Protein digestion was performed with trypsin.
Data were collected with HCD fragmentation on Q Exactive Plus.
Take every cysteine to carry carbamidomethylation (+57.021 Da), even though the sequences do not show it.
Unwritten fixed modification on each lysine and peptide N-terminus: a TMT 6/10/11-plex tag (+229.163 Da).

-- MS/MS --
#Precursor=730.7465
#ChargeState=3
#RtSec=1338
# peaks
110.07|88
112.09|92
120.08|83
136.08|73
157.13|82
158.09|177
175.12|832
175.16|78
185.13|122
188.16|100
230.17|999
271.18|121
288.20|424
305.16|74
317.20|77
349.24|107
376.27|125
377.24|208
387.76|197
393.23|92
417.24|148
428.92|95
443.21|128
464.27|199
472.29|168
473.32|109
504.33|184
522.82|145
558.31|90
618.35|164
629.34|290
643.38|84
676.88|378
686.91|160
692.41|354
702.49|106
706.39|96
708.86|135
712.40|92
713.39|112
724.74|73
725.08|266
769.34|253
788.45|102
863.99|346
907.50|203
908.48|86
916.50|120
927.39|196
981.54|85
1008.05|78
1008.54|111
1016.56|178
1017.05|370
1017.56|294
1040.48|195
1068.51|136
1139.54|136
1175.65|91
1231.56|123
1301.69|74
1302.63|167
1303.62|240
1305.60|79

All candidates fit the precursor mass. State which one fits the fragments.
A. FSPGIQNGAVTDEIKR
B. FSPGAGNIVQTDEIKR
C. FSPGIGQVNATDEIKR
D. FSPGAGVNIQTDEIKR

FSPGIGQVNATDEIKR, listed as C.

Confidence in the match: confident
Ions assigned: y1 +R at 175.12 | y4^2 +EIK at 387.76 | y8 at 1175.65 | y14^2 at 863.99 | y15^2 +S at 907.50 | b1 +F at 377.24 | b2 +S at 464.27 | b4 +PG at 618.35 | b6 +IG at 788.45 | b7 +Q at 916.50 | b11 at 1301.69 | y1-NH3 at 158.09 | a1 at 349.24 | precursor-H2O^3 at 724.74 | precursor-NH3^3 at 725.08 | Imm-R-NH3 at 112.09 | Imm-F at 120.08 | cleaved tag at 230.17
Probably mixed in: YCTDTGIVFR, 2+, precursor 730.87. Ions: y6 at 692.41 | b4 at 769.34 | y8 at 908.48 | b7 at 1040.48 | y9 at 1068.51